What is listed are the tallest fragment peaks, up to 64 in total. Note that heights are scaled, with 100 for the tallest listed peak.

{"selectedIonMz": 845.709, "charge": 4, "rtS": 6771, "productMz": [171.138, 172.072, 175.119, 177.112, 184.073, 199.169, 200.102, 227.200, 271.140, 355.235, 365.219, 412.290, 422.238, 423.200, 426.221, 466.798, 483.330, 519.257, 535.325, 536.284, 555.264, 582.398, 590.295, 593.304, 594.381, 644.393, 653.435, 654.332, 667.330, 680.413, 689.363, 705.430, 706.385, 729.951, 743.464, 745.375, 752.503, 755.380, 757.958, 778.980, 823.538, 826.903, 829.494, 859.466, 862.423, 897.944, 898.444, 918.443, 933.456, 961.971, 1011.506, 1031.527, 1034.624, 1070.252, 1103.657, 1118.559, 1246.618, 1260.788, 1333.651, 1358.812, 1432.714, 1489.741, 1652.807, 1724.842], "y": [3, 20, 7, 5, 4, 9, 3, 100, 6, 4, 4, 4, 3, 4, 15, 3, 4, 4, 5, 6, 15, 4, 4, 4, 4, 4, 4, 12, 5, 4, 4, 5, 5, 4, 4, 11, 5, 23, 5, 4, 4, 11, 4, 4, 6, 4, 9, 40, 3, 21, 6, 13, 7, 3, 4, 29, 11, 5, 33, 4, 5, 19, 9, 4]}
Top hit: [Carbamidomethyl]-GGPPGLGIGLKVLAAVGAAAYGVSQSLYTVEGGHR
Reliability: leaning
Runners-up: none in contention
Ion assignments: 175.119 y1 | 426.221 y4 | 555.264 y5 | 654.332 y6 | 755.380 y7 | 918.443 y8 | 1031.527 y9 | 1118.559 y10 | 1246.618 y11 | 1333.651 y12 | 667.330 y12 2+ | 1432.714 y13 | 1489.741 y14 | 745.375 y14 2+ | 1652.807 y15 | 826.903 y15 2+ | 862.423 y16 2+ | 897.944 y17 2+ | 933.456 y18 2+ | 961.971 y19 2+ | 1011.506 y20 2+ | 1070.252 y33 3+ | 172.072 b2 | 423.200 b5 | 536.284 b6 | 593.304 b7 | 706.385 b8 | 1103.657 b12 | 644.393 b14 2+ | 1358.812 b15 | 757.958 b17 2+ | 200.102 internal GAA | 271.140 internal GAAA | 355.235 internal VLAA | 365.219 internal PPGL | 412.290 internal IGLK | 422.238 internal PPGLG | 535.325 internal PPGLGI | 898.444 y17 2+ iso1

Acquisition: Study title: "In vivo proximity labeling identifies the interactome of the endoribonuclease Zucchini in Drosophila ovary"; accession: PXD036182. The sample was obtained from Drosophila melanogaster. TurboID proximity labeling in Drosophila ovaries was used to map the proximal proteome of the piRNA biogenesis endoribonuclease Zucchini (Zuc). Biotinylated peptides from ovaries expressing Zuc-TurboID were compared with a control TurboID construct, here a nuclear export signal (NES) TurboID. The proteins were cleaved with trypsin. The instrument in this experiment was Orbitrap Eclipse; ions were fragmented by HCD.